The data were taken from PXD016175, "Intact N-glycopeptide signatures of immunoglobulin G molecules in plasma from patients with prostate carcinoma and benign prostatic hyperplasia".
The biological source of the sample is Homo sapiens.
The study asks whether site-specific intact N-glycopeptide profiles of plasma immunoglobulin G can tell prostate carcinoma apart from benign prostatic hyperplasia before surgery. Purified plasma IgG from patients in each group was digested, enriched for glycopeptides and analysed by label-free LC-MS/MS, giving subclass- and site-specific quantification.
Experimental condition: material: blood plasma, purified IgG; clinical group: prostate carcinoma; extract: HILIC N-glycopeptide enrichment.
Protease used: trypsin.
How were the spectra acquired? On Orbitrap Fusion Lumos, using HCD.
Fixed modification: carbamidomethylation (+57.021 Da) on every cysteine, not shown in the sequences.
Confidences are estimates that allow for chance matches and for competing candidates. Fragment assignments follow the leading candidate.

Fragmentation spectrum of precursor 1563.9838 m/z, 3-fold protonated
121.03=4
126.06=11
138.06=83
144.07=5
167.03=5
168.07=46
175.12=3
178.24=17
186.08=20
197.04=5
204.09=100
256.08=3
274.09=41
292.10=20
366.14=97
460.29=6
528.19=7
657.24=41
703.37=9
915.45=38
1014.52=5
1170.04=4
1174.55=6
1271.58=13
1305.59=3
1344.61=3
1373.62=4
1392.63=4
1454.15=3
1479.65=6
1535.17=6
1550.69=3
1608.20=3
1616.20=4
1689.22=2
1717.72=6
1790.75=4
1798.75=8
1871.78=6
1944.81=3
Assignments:
175.12,y1 +R
460.29,y4 +TAI
703.37,y6 +QD
915.45,y8 +PD
1014.52,y9 +V
1174.55,y10 +C
1305.59,y11 +M
1392.63,y12 +S
1479.65,y13 +S
1550.69,y14 +A
138.06,HexNAc fragment
144.07,HexNAc fragment
168.07,HexNAc-2H2O
186.08,HexNAc-H2O
204.09,HexNAc
274.09,NeuAc-H2O
292.10,NeuAc
366.14,HexHexNAc
528.19,Hex2HexNAc
657.24,HexHexNAcNeuAc
1170.04,Y0^2+
1271.58,Y1^2+
1344.61,Y1+Fuc^2+
1454.15,Y3^2+
1535.17,Y4^2+
1616.20,Y5^2+
Likeliest peptide: GLTFQQN[+2350.8304]ASSMCVPDQDTAIR
Match probability: 90%
Mods: an N-glycan of composition HexNAc4Hex5Fuc1NeuAc2 on N7
Elemental formula: C186H301N35O100S2
Calculated monoisotopic mass: 4688.8985 Da
Explained intensity: 88%
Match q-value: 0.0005
Order taken from the database: G1-N7, P14-D15, Q16-D17, T18-I20